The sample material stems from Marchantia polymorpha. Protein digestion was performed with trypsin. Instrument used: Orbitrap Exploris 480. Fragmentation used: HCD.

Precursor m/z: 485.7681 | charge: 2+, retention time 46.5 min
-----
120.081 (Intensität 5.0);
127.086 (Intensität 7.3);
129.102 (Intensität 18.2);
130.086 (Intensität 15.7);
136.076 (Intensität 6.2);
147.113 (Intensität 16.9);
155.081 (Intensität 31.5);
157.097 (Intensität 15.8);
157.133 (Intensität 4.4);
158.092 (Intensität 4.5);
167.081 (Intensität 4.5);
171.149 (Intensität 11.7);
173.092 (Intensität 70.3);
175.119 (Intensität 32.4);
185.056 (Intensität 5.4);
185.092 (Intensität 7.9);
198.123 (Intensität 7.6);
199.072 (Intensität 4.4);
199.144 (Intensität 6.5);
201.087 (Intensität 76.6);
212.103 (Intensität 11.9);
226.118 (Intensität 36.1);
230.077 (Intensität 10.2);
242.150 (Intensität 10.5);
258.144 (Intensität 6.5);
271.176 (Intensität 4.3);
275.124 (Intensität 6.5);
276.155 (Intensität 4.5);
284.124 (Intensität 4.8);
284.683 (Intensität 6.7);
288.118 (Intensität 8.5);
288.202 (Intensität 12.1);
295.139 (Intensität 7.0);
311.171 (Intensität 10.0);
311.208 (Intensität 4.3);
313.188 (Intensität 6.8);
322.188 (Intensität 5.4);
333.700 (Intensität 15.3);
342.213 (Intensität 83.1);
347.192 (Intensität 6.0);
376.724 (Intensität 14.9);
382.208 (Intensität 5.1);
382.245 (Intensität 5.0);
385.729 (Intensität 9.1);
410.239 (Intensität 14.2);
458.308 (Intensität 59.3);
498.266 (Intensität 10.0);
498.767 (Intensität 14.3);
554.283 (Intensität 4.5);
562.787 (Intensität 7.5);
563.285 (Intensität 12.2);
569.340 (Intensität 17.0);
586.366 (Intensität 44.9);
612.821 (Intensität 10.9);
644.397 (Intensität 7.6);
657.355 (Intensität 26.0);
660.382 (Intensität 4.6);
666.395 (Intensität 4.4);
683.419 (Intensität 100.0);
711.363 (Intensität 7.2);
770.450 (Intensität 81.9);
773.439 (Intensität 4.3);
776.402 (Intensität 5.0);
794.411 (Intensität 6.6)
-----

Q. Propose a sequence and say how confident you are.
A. AESPQGILR - secure, 99%

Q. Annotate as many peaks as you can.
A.
internal SP-CO	157.097
y1-NH3	158.092
internal SP-H2O	167.081
a2	173.092
y1	175.119
internal SP	185.092
internal PQ-CO	198.123
b2	201.087
internal PQ	226.118
y2-NH3	271.176
b3	288.118
y2	288.202
y6-NH3^2+	333.700
y6^2+	342.213
y7-H2O^2+	376.724
y7^2+	385.729
y4	458.308
y5-NH3	569.340
y5	586.366
y6-NH3	666.395
y6	683.419
y7	770.450

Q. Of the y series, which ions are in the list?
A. y1, y2, y4, y5, y6 and y7.

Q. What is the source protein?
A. Clathrin heavy chain (AXG93_2402s1260, A0A176VTJ1), residues 398 to 406.